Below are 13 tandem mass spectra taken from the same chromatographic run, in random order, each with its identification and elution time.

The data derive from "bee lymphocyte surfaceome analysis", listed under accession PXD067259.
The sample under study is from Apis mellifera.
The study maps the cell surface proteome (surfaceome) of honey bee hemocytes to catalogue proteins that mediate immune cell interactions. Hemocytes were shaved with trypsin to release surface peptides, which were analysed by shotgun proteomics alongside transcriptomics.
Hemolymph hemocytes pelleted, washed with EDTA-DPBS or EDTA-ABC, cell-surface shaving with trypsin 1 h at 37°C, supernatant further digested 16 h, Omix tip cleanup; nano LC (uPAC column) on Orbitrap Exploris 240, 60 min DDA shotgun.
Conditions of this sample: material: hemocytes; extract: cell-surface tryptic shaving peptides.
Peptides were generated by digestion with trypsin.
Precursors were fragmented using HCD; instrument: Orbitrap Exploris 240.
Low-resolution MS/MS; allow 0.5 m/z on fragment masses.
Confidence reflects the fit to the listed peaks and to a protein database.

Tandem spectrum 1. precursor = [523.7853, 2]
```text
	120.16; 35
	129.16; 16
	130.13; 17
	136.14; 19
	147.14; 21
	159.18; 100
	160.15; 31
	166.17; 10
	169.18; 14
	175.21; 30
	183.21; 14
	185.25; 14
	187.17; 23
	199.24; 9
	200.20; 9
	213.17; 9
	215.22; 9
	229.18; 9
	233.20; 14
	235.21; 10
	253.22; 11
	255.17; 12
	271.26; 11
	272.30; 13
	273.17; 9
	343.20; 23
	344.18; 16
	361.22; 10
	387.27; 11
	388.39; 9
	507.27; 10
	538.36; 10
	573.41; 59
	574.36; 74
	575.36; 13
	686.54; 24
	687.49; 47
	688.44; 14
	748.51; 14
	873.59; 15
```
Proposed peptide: SSWLGEVIR
Conf.: 98%
Runners-up: none in contention
Peak annotations:
```text
	120.16; 35 = none
	129.16; 16 = none
	130.13; 17 = none
	136.14; 19 = none
	147.14; 21 = a2
	159.18; 100 = immonium W
	160.15; 31 = none
	166.17; 10 = none
	169.18; 14 = none
	175.21; 30 = y1 or b2
	183.21; 14 = none
	185.25; 14 = none
	187.17; 23 = none
	199.24; 9 = none
	200.20; 9 = none
	213.17; 9 = none
	215.22; 9 = none
	229.18; 9 = none
	233.20; 14 = none
	235.21; 10 = none
	253.22; 11 = none
	255.17; 12 = none
	271.26; 11 = y2-NH3
	272.30; 13 = none
	273.17; 9 = none
	343.20; 23 = b3-H2O
	344.18; 16 = none
	361.22; 10 = b3
	387.27; 11 = y3
	388.39; 9 = none
	507.27; 10 = none
	538.36; 10 = none
	573.41; 59 = y5
	574.36; 74 = none
	575.36; 13 = none
	686.54; 24 = y6
	687.49; 47 = none
	688.44; 14 = none
	748.51; 14 = none
	873.59; 15 = none
```
RT: 35.7 min

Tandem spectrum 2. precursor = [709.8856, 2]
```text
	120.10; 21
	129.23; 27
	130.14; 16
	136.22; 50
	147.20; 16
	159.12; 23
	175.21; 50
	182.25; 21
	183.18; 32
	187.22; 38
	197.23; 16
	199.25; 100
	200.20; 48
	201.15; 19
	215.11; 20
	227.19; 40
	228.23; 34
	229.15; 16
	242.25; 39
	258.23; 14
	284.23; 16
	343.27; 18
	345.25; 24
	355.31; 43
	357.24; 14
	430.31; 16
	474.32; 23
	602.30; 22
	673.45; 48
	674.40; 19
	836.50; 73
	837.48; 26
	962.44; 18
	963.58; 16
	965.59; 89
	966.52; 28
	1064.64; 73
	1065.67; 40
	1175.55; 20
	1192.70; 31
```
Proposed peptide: LLQVEYAQEAVR
Conf.: 99%
Runners-up: none in contention
Peak annotations:
```text
	120.10; 21 = none
	129.23; 27 = none
	130.14; 16 = none
	136.22; 50 = immonium Y
	147.20; 16 = none
	159.12; 23 = none
	175.21; 50 = y1
	182.25; 21 = none
	183.18; 32 = none
	187.22; 38 = none
	197.23; 16 = none
	199.25; 100 = a2
	200.20; 48 = none
	201.15; 19 = none
	215.11; 20 = none
	227.19; 40 = b2
	228.23; 34 = none
	229.15; 16 = none
	242.25; 39 = none
	258.23; 14 = none
	284.23; 16 = none
	343.27; 18 = none
	345.25; 24 = y3
	355.31; 43 = b3
	357.24; 14 = none
	430.31; 16 = none
	474.32; 23 = y4
	602.30; 22 = y5
	673.45; 48 = y6
	674.40; 19 = y6 isotope
	836.50; 73 = y7
	837.48; 26 = y7 isotope
	962.44; 18 = none
	963.58; 16 = none
	965.59; 89 = y8
	966.52; 28 = y8 isotope
	1064.64; 73 = y9
	1065.67; 40 = y9 isotope
	1175.55; 20 = y10-NH3
	1192.70; 31 = y10
```
RT: 28.2 min

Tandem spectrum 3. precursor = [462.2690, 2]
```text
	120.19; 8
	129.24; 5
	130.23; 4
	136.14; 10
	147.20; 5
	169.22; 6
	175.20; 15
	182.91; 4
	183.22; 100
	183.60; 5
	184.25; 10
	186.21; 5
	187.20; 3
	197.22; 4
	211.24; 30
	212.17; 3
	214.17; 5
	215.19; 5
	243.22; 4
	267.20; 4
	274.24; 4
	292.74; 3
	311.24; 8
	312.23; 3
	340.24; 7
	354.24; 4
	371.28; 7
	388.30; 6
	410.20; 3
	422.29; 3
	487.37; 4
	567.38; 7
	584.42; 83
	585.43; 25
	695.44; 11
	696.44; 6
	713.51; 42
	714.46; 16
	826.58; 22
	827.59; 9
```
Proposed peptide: PIEPVNVR
Conf.: 99%
Runners-up: none in contention
Peak annotations:
```text
	120.19; 8 = none
	129.24; 5 = none
	130.23; 4 = none
	136.14; 10 = none
	147.20; 5 = none
	169.22; 6 = none
	175.20; 15 = y1
	182.91; 4 = none
	183.22; 100 = a2
	183.60; 5 = none
	184.25; 10 = none
	186.21; 5 = none
	187.20; 3 = none
	197.22; 4 = none
	211.24; 30 = b2
	212.17; 3 = none
	214.17; 5 = none
	215.19; 5 = none
	243.22; 4 = none
	267.20; 4 = none
	274.24; 4 = y2
	292.74; 3 = y5^2+
	311.24; 8 = none
	312.23; 3 = none
	340.24; 7 = b3
	354.24; 4 = none
	371.28; 7 = y3-NH3
	388.30; 6 = y3
	410.20; 3 = none
	422.29; 3 = none
	487.37; 4 = y4
	567.38; 7 = y5-NH3
	584.42; 83 = y5
	585.43; 25 = y5 isotope
	695.44; 11 = y6-H2O
	696.44; 6 = none
	713.51; 42 = y6
	714.46; 16 = y6 isotope
	826.58; 22 = y7
	827.59; 9 = y7 isotope
```
RT: 13.9 min

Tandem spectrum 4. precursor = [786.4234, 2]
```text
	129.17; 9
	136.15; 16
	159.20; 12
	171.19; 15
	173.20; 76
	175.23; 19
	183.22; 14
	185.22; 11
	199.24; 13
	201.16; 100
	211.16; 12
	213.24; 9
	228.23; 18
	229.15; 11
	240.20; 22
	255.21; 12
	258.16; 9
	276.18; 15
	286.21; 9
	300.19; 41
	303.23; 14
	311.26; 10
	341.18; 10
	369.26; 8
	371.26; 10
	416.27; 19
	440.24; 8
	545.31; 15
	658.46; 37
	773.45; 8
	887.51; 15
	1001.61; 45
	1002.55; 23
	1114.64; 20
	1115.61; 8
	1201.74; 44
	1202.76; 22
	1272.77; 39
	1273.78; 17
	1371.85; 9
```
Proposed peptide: SLVASLNNDLEIQR
Conf.: 99%
Runners-up: none in contention
Peak annotations:
```text
	129.17; 9 = none
	136.15; 16 = none
	159.20; 12 = none
	171.19; 15 = none
	173.20; 76 = a2
	175.23; 19 = y1
	183.22; 14 = b2-H2O
	185.22; 11 = none
	199.24; 13 = none
	201.16; 100 = b2
	211.16; 12 = none
	213.24; 9 = none
	228.23; 18 = none
	229.15; 11 = none
	240.20; 22 = none
	255.21; 12 = none
	258.16; 9 = none
	276.18; 15 = none
	286.21; 9 = y2-NH3
	300.19; 41 = b3
	303.23; 14 = y2
	311.26; 10 = none
	341.18; 10 = none
	369.26; 8 = none
	371.26; 10 = b4
	416.27; 19 = y3
	440.24; 8 = b5-H2O
	545.31; 15 = y4
	658.46; 37 = y5
	773.45; 8 = y6
	887.51; 15 = y7
	1001.61; 45 = y8
	1002.55; 23 = y8 isotope
	1114.64; 20 = y9
	1115.61; 8 = y9 isotope
	1201.74; 44 = y10
	1202.76; 22 = y10 isotope
	1272.77; 39 = y11
	1273.78; 17 = y11 isotope
	1371.85; 9 = y12
```
RT: 37.0 min

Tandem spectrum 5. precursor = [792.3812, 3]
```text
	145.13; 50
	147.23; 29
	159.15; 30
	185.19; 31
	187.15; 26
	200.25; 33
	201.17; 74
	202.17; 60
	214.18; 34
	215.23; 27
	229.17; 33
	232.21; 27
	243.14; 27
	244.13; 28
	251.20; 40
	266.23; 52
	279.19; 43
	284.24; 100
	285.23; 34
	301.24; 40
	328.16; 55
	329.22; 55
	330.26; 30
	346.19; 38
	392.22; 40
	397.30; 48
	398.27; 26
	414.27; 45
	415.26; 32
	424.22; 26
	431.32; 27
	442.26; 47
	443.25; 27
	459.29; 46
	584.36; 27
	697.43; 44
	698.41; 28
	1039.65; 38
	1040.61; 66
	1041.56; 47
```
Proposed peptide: SGSNLYDIEGSNVDQVNWLHK
Conf.: 99%
Runners-up: none in contention
Peak annotations:
```text
	145.13; 50 = b2
	147.23; 29 = y1
	159.15; 30 = immonium W
	185.19; 31 = none
	187.15; 26 = none
	200.25; 33 = none
	201.17; 74 = none
	202.17; 60 = none
	214.18; 34 = b3-H2O
	215.23; 27 = none
	229.17; 33 = none
	232.21; 27 = b3
	243.14; 27 = none
	244.13; 28 = none
	251.20; 40 = none
	266.23; 52 = y2-H2O
	279.19; 43 = none
	284.24; 100 = y2
	285.23; 34 = none
	301.24; 40 = none
	328.16; 55 = b4-H2O
	329.22; 55 = none
	330.26; 30 = none
	346.19; 38 = b4
	392.22; 40 = none
	397.30; 48 = y3
	398.27; 26 = none
	414.27; 45 = none
	415.26; 32 = none
	424.22; 26 = none
	431.32; 27 = a5
	442.26; 47 = b5-NH3
	443.25; 27 = none
	459.29; 46 = b5
	584.36; 27 = none
	697.43; 44 = y5
	698.41; 28 = none
	1039.65; 38 = y8
	1040.61; 66 = none
	1041.56; 47 = none
```
RT: 39.5 min

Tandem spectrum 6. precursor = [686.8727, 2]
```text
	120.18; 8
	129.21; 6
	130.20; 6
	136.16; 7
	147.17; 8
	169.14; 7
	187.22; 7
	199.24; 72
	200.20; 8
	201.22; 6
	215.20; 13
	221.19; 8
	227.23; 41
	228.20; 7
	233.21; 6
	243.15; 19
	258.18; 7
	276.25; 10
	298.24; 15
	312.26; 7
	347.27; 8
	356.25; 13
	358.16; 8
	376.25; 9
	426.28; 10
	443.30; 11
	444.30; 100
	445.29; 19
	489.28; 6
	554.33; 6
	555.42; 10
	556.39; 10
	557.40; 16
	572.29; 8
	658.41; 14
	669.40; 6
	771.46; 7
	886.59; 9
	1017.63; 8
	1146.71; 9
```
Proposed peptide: ILEMDLTLPAEK
Conf.: 99%
Runners-up: none in contention
Peak annotations:
```text
	120.18; 8 = none
	129.21; 6 = y1-H2O
	130.20; 6 = none
	136.16; 7 = none
	147.17; 8 = y1
	169.14; 7 = none
	187.22; 7 = none
	199.24; 72 = a2
	200.20; 8 = none
	201.22; 6 = none
	215.20; 13 = none
	221.19; 8 = none
	227.23; 41 = b2
	228.20; 7 = none
	233.21; 6 = none
	243.15; 19 = none
	258.18; 7 = y2-H2O
	276.25; 10 = y2
	298.24; 15 = none
	312.26; 7 = none
	347.27; 8 = y3
	356.25; 13 = b3
	358.16; 8 = none
	376.25; 9 = none
	426.28; 10 = y4-H2O
	443.30; 11 = none
	444.30; 100 = y4
	445.29; 19 = y4 isotope
	489.28; 6 = none
	554.33; 6 = none
	555.42; 10 = none
	556.39; 10 = none
	557.40; 16 = y5
	572.29; 8 = none
	658.41; 14 = y6
	669.40; 6 = none
	771.46; 7 = y7
	886.59; 9 = y8
	1017.63; 8 = y9
	1146.71; 9 = y10
```
RT: 41.7 min

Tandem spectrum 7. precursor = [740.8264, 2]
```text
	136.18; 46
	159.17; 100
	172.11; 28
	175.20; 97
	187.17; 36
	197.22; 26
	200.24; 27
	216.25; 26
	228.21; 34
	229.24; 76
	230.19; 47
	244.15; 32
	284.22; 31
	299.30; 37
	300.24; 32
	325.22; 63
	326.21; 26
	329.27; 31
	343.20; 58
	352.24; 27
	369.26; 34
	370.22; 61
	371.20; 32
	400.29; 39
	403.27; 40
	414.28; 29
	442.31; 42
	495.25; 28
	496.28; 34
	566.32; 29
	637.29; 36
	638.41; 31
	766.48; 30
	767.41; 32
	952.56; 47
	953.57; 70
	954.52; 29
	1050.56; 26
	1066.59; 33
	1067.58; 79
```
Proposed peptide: GNGWNGEEAYLDR
Conf.: 99%
Runners-up: none in contention
Peak annotations:
```text
	136.18; 46 = immonium Y
	159.17; 100 = immonium W
	172.11; 28 = b2
	175.20; 97 = y1
	187.17; 36 = none
	197.22; 26 = none
	200.24; 27 = none
	216.25; 26 = none
	228.21; 34 = none
	229.24; 76 = b3
	230.19; 47 = none
	244.15; 32 = none
	284.22; 31 = none
	299.30; 37 = none
	300.24; 32 = none
	325.22; 63 = none
	326.21; 26 = none
	329.27; 31 = none
	343.20; 58 = none
	352.24; 27 = none
	369.26; 34 = none
	370.22; 61 = none
	371.20; 32 = none
	400.29; 39 = none
	403.27; 40 = y3
	414.28; 29 = none
	442.31; 42 = none
	495.25; 28 = none
	496.28; 34 = none
	566.32; 29 = y4
	637.29; 36 = y5
	638.41; 31 = none
	766.48; 30 = y6
	767.41; 32 = none
	952.56; 47 = y8
	953.57; 70 = none
	954.52; 29 = none
	1050.56; 26 = a10
	1066.59; 33 = y9
	1067.58; 79 = none
```
RT: 23.3 min

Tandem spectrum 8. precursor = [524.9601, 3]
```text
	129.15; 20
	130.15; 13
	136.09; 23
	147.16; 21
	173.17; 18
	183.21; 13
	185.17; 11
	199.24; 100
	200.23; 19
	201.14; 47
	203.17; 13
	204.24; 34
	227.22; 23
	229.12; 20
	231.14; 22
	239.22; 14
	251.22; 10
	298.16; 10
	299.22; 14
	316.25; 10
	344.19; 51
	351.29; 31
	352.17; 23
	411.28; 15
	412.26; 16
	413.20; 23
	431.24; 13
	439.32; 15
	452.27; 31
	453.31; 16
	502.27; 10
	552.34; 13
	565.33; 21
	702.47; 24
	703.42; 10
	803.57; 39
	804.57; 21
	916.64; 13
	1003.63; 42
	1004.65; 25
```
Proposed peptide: ILDDISITHLTFGK
Conf.: 99%
Runners-up: none in contention
Peak annotations:
```text
	129.15; 20 = y1-H2O
	130.15; 13 = none
	136.09; 23 = none
	147.16; 21 = y1
	173.17; 18 = none
	183.21; 13 = none
	185.17; 11 = none
	199.24; 100 = a2
	200.23; 19 = none
	201.14; 47 = none
	203.17; 13 = none
	204.24; 34 = y2
	227.22; 23 = b2
	229.12; 20 = none
	231.14; 22 = none
	239.22; 14 = none
	251.22; 10 = none
	298.16; 10 = none
	299.22; 14 = none
	316.25; 10 = none
	344.19; 51 = none
	351.29; 31 = y3
	352.17; 23 = none
	411.28; 15 = none
	412.26; 16 = none
	413.20; 23 = none
	431.24; 13 = none
	439.32; 15 = b4-H2O
	452.27; 31 = y4
	453.31; 16 = none
	502.27; 10 = y9^2+
	552.34; 13 = b5-H2O or b10-H2O^2+
	565.33; 21 = y5
	702.47; 24 = y6
	703.42; 10 = y6 isotope
	803.57; 39 = y7
	804.57; 21 = y7 isotope
	916.64; 13 = y8
	1003.63; 42 = y9
	1004.65; 25 = y9 isotope
```
RT: 45.6 min

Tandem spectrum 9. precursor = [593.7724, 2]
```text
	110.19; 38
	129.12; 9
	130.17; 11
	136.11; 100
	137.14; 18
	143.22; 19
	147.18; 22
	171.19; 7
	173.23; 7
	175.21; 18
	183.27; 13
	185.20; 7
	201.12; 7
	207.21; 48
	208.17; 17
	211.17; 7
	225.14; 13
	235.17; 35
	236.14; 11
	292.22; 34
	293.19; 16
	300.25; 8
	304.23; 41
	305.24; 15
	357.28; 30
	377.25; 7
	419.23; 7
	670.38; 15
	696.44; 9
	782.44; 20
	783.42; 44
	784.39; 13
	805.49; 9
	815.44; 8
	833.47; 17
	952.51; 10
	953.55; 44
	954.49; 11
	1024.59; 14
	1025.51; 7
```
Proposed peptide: YAGISFEDER
Conf.: 99%
Runners-up: none in contention
Peak annotations:
```text
	110.19; 38 = none
	129.12; 9 = none
	130.17; 11 = none
	136.11; 100 = none
	137.14; 18 = none
	143.22; 19 = none
	147.18; 22 = none
	171.19; 7 = none
	173.23; 7 = none
	175.21; 18 = y1
	183.27; 13 = none
	185.20; 7 = none
	201.12; 7 = none
	207.21; 48 = a2
	208.17; 17 = none
	211.17; 7 = none
	225.14; 13 = none
	235.17; 35 = b2
	236.14; 11 = none
	292.22; 34 = b3
	293.19; 16 = none
	300.25; 8 = none
	304.23; 41 = y2
	305.24; 15 = none
	357.28; 30 = none
	377.25; 7 = a4
	419.23; 7 = y3
	670.38; 15 = none
	696.44; 9 = none
	782.44; 20 = y6
	783.42; 44 = none
	784.39; 13 = none
	805.49; 9 = none
	815.44; 8 = none
	833.47; 17 = none
	952.51; 10 = y8
	953.55; 44 = none
	954.49; 11 = none
	1024.59; 14 = none
	1025.51; 7 = none
```
RT: 21.8 min

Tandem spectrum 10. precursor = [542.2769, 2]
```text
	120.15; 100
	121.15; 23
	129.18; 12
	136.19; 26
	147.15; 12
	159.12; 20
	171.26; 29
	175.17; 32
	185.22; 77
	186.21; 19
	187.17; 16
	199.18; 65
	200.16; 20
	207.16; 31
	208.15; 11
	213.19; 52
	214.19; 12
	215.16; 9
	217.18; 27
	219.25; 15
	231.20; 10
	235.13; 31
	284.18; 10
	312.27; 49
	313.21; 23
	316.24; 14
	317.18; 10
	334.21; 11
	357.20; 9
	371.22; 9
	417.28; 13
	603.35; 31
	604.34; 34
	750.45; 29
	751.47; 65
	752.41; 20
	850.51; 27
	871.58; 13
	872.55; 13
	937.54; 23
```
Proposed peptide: FSVFGEIER
Conf.: 99%
Runners-up: none in contention
Peak annotations:
```text
	120.15; 100 = none
	121.15; 23 = none
	129.18; 12 = none
	136.19; 26 = none
	147.15; 12 = none
	159.12; 20 = none
	171.26; 29 = none
	175.17; 32 = y1
	185.22; 77 = none
	186.21; 19 = none
	187.17; 16 = none
	199.18; 65 = none
	200.16; 20 = none
	207.16; 31 = a2
	208.15; 11 = none
	213.19; 52 = none
	214.19; 12 = none
	215.16; 9 = none
	217.18; 27 = b2-H2O
	219.25; 15 = none
	231.20; 10 = none
	235.13; 31 = b2
	284.18; 10 = none
	312.27; 49 = none
	313.21; 23 = none
	316.24; 14 = b3-H2O
	317.18; 10 = none
	334.21; 11 = b3
	357.20; 9 = none
	371.22; 9 = none
	417.28; 13 = y3
	603.35; 31 = y5
	604.34; 34 = none
	750.45; 29 = y6
	751.47; 65 = none
	752.41; 20 = none
	850.51; 27 = none
	871.58; 13 = none
	872.55; 13 = none
	937.54; 23 = none
```
RT: 35.1 min

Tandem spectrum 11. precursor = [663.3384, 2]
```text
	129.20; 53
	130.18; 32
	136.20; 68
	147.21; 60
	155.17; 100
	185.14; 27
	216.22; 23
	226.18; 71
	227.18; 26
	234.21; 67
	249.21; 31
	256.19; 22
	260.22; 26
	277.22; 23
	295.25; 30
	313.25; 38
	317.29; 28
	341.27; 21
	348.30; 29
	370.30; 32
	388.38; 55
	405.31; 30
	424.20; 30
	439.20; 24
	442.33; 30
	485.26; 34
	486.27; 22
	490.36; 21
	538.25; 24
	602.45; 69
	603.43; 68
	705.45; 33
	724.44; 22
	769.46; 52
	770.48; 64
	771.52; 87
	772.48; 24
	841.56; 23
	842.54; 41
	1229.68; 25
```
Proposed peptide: PGASGDAPAPSALSK
Conf.: 99%
Runners-up: none in contention
Peak annotations:
```text
	129.20; 53 = y1-H2O
	130.18; 32 = none
	136.20; 68 = none
	147.21; 60 = y1
	155.17; 100 = b2
	185.14; 27 = none
	216.22; 23 = y2-H2O
	226.18; 71 = b3
	227.18; 26 = none
	234.21; 67 = y2
	249.21; 31 = none
	256.19; 22 = none
	260.22; 26 = none
	277.22; 23 = none
	295.25; 30 = b4-H2O
	313.25; 38 = b4
	317.29; 28 = none
	341.27; 21 = none
	348.30; 29 = none
	370.30; 32 = b5
	388.38; 55 = none
	405.31; 30 = none
	424.20; 30 = none
	439.20; 24 = none
	442.33; 30 = none
	485.26; 34 = b6
	486.27; 22 = none
	490.36; 21 = none
	538.25; 24 = b7-H2O
	602.45; 69 = y6
	603.43; 68 = none
	705.45; 33 = none
	724.44; 22 = b9
	769.46; 52 = none
	770.48; 64 = y8
	771.52; 87 = none
	772.48; 24 = none
	841.56; 23 = y9
	842.54; 41 = none
	1229.68; 25 = none
```
RT: 11.9 min

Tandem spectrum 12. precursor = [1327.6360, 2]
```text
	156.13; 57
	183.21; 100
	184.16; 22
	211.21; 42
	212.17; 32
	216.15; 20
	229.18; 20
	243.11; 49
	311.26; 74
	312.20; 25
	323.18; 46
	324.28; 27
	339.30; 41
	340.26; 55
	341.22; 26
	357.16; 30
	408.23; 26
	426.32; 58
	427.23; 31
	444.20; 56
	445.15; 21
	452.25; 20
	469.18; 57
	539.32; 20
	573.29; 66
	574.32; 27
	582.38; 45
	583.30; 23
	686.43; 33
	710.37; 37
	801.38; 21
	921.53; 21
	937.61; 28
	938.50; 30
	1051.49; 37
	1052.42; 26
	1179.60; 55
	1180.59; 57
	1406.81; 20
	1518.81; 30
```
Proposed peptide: ISQPIPNQELQNLGASYDIESNSH
Conf.: 99%
Runners-up: none in contention
Peak annotations:
```text
	156.13; 57 = y1
	183.21; 100 = b2-H2O
	184.16; 22 = none
	211.21; 42 = none
	212.17; 32 = none
	216.15; 20 = none
	229.18; 20 = none
	243.11; 49 = y2
	311.26; 74 = b3-H2O
	312.20; 25 = none
	323.18; 46 = none
	324.28; 27 = none
	339.30; 41 = none
	340.26; 55 = none
	341.22; 26 = none
	357.16; 30 = y3
	408.23; 26 = b4-H2O
	426.32; 58 = b4
	427.23; 31 = none
	444.20; 56 = y4
	445.15; 21 = y4 isotope
	452.25; 20 = none
	469.18; 57 = none
	539.32; 20 = b5
	573.29; 66 = y5
	574.32; 27 = y5 isotope
	582.38; 45 = none
	583.30; 23 = none
	686.43; 33 = y6
	710.37; 37 = none
	801.38; 21 = y7
	921.53; 21 = none
	937.61; 28 = none
	938.50; 30 = none
	1051.49; 37 = y9
	1052.42; 26 = y9 isotope
	1179.60; 55 = y11
	1180.59; 57 = none
	1406.81; 20 = y13
	1518.81; 30 = none
```
RT: 41.3 min

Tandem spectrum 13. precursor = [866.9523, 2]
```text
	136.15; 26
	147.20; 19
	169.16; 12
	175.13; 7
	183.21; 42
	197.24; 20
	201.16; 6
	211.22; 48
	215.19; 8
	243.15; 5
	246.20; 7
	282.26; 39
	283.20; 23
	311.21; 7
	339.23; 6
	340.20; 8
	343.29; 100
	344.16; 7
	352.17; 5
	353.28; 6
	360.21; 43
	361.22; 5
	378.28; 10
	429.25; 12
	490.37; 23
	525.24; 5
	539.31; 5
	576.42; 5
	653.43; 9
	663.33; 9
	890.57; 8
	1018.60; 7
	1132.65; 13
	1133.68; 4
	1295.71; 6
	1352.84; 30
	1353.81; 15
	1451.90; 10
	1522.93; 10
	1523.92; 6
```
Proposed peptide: PLAVGYNQNLSSQSVR
Conf.: 99%
Runners-up: none in contention
Peak annotations:
```text
	136.15; 26 = immonium Y
	147.20; 19 = none
	169.16; 12 = none
	175.13; 7 = y1
	183.21; 42 = a2
	197.24; 20 = none
	201.16; 6 = none
	211.22; 48 = b2
	215.19; 8 = none
	243.15; 5 = none
	246.20; 7 = none
	282.26; 39 = b3
	283.20; 23 = none
	311.21; 7 = none
	339.23; 6 = none
	340.20; 8 = none
	343.29; 100 = y3-H2O
	344.16; 7 = none
	352.17; 5 = none
	353.28; 6 = a4
	360.21; 43 = none
	361.22; 5 = none
	378.28; 10 = none
	429.25; 12 = none
	490.37; 23 = none
	525.24; 5 = none
	539.31; 5 = none
	576.42; 5 = y5
	653.43; 9 = none
	663.33; 9 = y6
	890.57; 8 = y8
	1018.60; 7 = y9
	1132.65; 13 = y10
	1133.68; 4 = y10 isotope
	1295.71; 6 = y11
	1352.84; 30 = y12
	1353.81; 15 = y12 isotope
	1451.90; 10 = y13
	1522.93; 10 = y14
	1523.92; 6 = y14 isotope
```
RT: 24.1 min